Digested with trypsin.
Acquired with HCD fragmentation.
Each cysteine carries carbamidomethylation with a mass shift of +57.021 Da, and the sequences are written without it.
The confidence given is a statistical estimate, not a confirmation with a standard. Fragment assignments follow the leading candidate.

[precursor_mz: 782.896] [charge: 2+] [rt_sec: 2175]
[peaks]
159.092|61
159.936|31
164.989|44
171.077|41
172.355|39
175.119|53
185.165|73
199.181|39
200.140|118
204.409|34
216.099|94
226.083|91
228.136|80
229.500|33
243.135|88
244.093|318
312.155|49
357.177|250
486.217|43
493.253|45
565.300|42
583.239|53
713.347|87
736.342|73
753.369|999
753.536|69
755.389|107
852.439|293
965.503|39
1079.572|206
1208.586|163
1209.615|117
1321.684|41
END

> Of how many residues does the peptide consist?
13 residues long.

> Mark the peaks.
175.119 -> y1+, 200.140 -> int. NL-CO, 216.099 -> a2+, 226.083 -> b2-H2O+, 228.136 -> int. NL, 243.135 -> int. EL, 244.093 -> b2+, 357.177 -> b3+, 486.217 -> b4+, 493.253 -> y4+, 583.239 -> b5-NH3+, 713.347 -> b6+, 736.342 -> y6-NH3+, 753.369 -> y6+, 852.439 -> y7+, 1079.572 -> y9+, 1321.684 -> y11+

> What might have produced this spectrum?
NELENLVPYFNGR (firm)

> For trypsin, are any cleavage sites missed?
Zero.

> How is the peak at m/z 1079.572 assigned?
The signal at m/z 1079.572 is annotated y9+: the last 9 residues (NLVPYFNGR), charge 1+.

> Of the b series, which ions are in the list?
b2, b3, b4 and b6.

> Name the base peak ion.
The ion y6+ accounts for m/z 753.369: the last 6 residues (PYFNGR), charge 1+.